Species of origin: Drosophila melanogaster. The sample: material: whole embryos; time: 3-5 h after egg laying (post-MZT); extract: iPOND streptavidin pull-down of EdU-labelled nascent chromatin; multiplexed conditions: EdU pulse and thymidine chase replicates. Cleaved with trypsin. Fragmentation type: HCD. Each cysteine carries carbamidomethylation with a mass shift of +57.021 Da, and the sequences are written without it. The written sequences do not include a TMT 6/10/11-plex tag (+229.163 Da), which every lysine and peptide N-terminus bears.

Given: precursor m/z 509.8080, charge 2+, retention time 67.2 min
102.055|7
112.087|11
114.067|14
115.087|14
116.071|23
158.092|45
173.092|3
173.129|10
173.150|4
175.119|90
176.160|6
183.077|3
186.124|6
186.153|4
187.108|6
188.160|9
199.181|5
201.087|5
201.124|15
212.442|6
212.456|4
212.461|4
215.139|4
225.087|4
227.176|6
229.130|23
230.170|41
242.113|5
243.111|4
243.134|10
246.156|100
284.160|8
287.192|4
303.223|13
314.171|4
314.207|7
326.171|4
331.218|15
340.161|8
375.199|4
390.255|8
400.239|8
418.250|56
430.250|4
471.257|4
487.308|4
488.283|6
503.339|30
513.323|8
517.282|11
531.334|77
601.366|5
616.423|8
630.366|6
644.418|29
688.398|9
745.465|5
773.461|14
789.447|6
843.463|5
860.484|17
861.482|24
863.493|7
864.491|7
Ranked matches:
- TSLLEAR, confident
Chemical formula: C41[13C]4H80N11[15N]O14
Error: -0.7 ppm
Explained intensity: 75%
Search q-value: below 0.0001
Measured neutral mass: 1017.601 Da
Fragment annotation:
175.12 → y1
246.16 → y2
375.20 → y3
488.28 → y4
601.37 → y5
688.40 → y6
331.22 → b1
418.25 → b2
531.33 → b3
644.42 → b4
773.46 → b5
158.09 → y1-17
229.13 → y2-17
471.26 → y4-17
400.24 → b2-18
513.32 → b3-18
303.22 → a1
390.26 → a2
503.34 → a3
616.42 → a4
745.47 → a5
173.09 → int EA-28
173.13 → int SL-28
183.08 → int EA-18
199.18 → int LL-28
201.09 → int EA
201.12 → int SL
215.14 → int LE-28
227.18 → int LL
243.13 → int LE
314.17 → int LEA
314.21 → int SLL
102.06 → imm(E)
112.09 → imm(R-17)
230.17 → tag ion